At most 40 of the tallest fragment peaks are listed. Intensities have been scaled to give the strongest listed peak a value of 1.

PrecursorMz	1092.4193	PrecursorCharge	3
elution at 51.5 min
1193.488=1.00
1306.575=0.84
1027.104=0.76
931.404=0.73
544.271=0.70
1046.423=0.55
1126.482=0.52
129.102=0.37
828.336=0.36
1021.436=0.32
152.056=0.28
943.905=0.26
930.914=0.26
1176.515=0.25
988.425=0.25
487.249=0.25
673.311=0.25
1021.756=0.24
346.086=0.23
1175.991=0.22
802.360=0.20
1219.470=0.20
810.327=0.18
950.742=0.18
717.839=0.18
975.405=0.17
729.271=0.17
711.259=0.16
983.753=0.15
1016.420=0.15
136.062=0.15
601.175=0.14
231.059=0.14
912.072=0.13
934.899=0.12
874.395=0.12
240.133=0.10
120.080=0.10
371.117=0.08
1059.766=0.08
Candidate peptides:
1. DDDAS(ph)DKVFEDNS(ph)NEKLFDEEEGPNEK	near certain
Formula: C129H193N33O63P2; Error: -0.8 ppm; Explained intensity: 67%; Cleavages seen: 11 of 26; From protein: 17S U2 SnRNP complex component HTATSF1 (Htatsf1, Q8BGC0); Stretches of unproven order: A4-E15, P24-K27
Peak assignments: 120.08 = imm(F); 129.10 = y1-18; 231.06 = b2; 346.09 = b3; 487.25 = y4; 544.27 = y5; 601.18 = b6-98; 673.31 = y6; 717.84 = y12(2+); 729.27 = b7-98; 802.36 = y7; 828.34 = b8-98; 930.91 = y16-98(2+); 931.40 = y8; 975.41 = b9-98; 988.43 = y17-98(2+); 1046.42 = y9; 1059.77 = precursor-98(3+); 1126.48 = y19-98(2+); 1193.49 = y10; 1219.47 = b11-98; 1306.58 = y11

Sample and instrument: The biological material was derived from Mus musculus. Recorded for this sample: strain: MMTV-PyMT tumour-derived cancer cells; material: cultured tumour epithelial cells; time: 2 days; extract: phosphopeptides (TiO2 enrichment). The proteins were cleaved with trypsin. Spectrometer: Q Exactive.